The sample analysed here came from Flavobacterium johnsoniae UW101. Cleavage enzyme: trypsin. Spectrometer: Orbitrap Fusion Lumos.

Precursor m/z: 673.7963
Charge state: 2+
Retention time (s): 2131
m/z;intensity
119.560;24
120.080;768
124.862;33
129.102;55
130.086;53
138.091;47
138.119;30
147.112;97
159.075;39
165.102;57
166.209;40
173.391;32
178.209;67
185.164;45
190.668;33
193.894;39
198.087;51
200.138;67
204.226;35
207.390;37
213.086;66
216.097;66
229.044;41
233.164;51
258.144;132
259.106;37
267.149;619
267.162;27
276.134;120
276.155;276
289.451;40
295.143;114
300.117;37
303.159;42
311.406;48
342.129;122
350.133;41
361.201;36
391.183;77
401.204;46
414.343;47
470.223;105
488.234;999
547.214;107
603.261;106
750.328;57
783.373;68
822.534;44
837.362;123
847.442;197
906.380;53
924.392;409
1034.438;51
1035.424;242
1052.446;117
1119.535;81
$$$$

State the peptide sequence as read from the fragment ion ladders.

The precursor, m/z 673.7963 with charge state 2+, has neutral mass 1345.578 Da.

With water plus a proton (19.018) as the starting point, the y ladder from the C-terminus reads:
y1 147.112: +128.094 = K
y2 276.155: +129.043 = E
y3 391.183: +115.028 = D
y4 488.234: +97.051 = P
y5 603.261: +115.027 = D
y6 750.328: +147.067 = F
y7 837.362: +87.034 = S
y8 924.392: +87.030 = S
y9 1052.446: +128.054 = Q
From: last y ion; to: whole peptide (MH+); difference: 294.14 = perhaps F + F

Partial sequence: {294.14}QSSFDPDEK.

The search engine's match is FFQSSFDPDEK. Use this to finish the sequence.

Gap 294.14 -> FF (294.137)
The peptide's calculated mass is 1345.583 Da.

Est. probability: 0.99
Ions assigned:
imm(F) 120.080
y1-H2O 129.102
y1-NH3 130.086
y1 147.112
internal-QS-H2O 198.087
internal-DP 213.086
internal-QS 216.097
y2-H2O 258.144
a2 267.149
internal-FQ 276.134
y2 276.155
b2 295.143
internal-PDE 342.129
internal-SFD 350.133
y3 391.183
y4-H2O 470.223
y4 488.234
y5 603.261
y6 750.328
y7 837.362
y8-H2O 906.380
y8 924.392
y9-H2O 1034.438
y9-NH3 1035.424
y9 1052.446